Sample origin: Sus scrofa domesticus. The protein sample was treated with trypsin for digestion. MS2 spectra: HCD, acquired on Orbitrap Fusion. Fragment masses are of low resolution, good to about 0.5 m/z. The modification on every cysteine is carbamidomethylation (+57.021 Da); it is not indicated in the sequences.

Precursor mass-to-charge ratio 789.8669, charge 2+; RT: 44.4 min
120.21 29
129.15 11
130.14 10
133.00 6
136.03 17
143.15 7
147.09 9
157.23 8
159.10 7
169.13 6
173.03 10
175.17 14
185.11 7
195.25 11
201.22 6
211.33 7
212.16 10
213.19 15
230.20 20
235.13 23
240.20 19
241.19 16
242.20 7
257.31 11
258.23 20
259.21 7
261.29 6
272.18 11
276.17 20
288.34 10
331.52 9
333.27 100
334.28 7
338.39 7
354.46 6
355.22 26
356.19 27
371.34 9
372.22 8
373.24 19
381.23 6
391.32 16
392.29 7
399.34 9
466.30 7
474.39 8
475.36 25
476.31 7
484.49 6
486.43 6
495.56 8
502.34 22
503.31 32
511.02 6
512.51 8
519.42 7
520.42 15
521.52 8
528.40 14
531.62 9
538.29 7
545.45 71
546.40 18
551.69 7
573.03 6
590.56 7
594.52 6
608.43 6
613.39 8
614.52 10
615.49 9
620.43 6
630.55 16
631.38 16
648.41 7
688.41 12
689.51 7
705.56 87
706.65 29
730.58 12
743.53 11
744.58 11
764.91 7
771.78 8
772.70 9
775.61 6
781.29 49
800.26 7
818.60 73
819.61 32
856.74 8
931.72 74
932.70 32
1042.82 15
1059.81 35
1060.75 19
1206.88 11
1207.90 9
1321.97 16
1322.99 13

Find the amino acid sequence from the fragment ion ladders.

The 2+ precursor ion, m/z 789.8669, has neutral mass 1577.719 Da.

Here is the y series, read from the C-terminus and starting from water plus a proton (19.018):
y1 175.17: +156.15 = R
y2 276.17: +101.00 = T
y3 333.27: +57.10 = G
y5 545.45: +212.18 = a gap, perhaps D + P, or L/I + V
y6 705.56: +160.11 = C(+57.02)
y7 818.60: +113.04 = L/I
y8 931.72: +113.12 = L/I
y9 1059.81: +128.09 = K/Q
y10 1206.88: +147.07 = F
y11 1321.97: +115.09 = D
Gap between the last y ion and the whole peptide (MH+): 256.76 = a gap, perhaps A + W, or C(+57.02) + P, or E + K/Q, or R + T

Here is the b series, read from the N-terminus and starting from a proton (1.007):
b2 258.23: +257.22 = a gap, perhaps A + W, or C(+57.02) + P, or E + K/Q, or R + T
b3 373.24: +115.01 = D
b4 520.42: +147.18 = F
b5 648.41: +127.99 = K/Q

Partial sequence: <gap 257.22>DF(K/Q)LLC<gap 212.18>GTR. Any L could be I.

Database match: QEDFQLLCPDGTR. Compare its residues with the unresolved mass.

257.22 Da is QE, whose residues add up to 257.101.
212.18 Da is PD, whose residues add up to 212.080.
The whole peptide comes to 1577.714 Da, against 1577.719 measured.

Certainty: very strong
What each peak is: 333.27 y(3) | 705.56 y(6) | 931.72 y(8) | 818.60 y(7) | 545.45 y(5) | 781.29 prec-H2O++ | 1059.81 y(9) | 932.70 y(8) isotope | 503.31 b(4)-NH3 | 819.61 y(7) isotope | 120.21 immonium F | 706.65 y(6) isotope | 356.19 b(3)-NH3 | 355.22 b(3)-H2O | 502.34 b(4)-H2O | 230.20 a(2) | 276.17 y(2) | 258.23 b(2) | 240.20 b(2)-H2O | 373.24 b(3) | 1060.75 y(9) isotope | 546.40 y(5) isotope | 631.38 b(5)-NH3 | 1321.97 y(11) | 630.55 b(5)-H2O | 520.42 b(4) | 175.17 y(1) | 528.40 y(5)-NH3 | 1322.99 y(11) isotope | 688.41 y(6)-NH3 | 743.53 b(6)-H2O | 1206.88 y(10) | 1207.90 y(10) isotope | 856.74 b(7)-H2O | 157.23 y(1)-H2O | 689.51 y(6)-NH3 isotope | 648.41 b(5) | 620.43 a(5)